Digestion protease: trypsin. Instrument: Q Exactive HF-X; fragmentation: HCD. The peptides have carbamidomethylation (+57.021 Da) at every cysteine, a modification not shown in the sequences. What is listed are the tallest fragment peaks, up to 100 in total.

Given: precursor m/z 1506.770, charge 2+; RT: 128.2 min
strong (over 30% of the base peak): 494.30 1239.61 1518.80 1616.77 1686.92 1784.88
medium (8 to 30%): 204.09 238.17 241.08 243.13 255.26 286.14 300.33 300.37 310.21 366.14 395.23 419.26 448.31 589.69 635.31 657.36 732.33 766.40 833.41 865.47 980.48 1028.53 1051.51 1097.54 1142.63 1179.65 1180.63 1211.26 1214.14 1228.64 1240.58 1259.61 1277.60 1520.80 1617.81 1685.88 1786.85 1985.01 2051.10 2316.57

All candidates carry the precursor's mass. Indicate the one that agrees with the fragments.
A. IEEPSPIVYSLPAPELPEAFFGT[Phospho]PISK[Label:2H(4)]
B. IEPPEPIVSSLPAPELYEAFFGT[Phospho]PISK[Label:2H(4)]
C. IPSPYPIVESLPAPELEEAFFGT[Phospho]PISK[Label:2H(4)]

Candidate A: IEEPSPIVYSLPAPELPEAFFGT[Phospho]PISK[Label:2H(4)]. Matched b and y fragment ions: 15 for A, 6 for B and 6 for C.

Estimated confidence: 99%
Fragment ions: 238.17 [y(2)], 448.31 [y(4)], 833.41 [y(7)], 980.48 [y(8)], 1051.51 [y(9)], 1277.60 [y(11)], 1616.77 [y(14)], 1784.88 [y(16)], 1985.01 [y(18)], 1180.63 [y(21)++], 243.13 [b(2)], 766.40 [b(7)], 865.47 [b(8)], 1028.53 [b(9)], 1228.64 [b(11)], 1179.65 [y(11)-H3PO4], 1259.61 [y(11)-H2O], 1518.80 [y(14)-H3PO4], 1686.92 [y(16)-H3PO4], 635.31 [b(6)-H2O], 1097.54 [b(10)-H2O], 310.21 [internal PIV], 395.23 [internal PSPI], 494.30 [internal PSPIV], 657.36 [internal PSPIVY]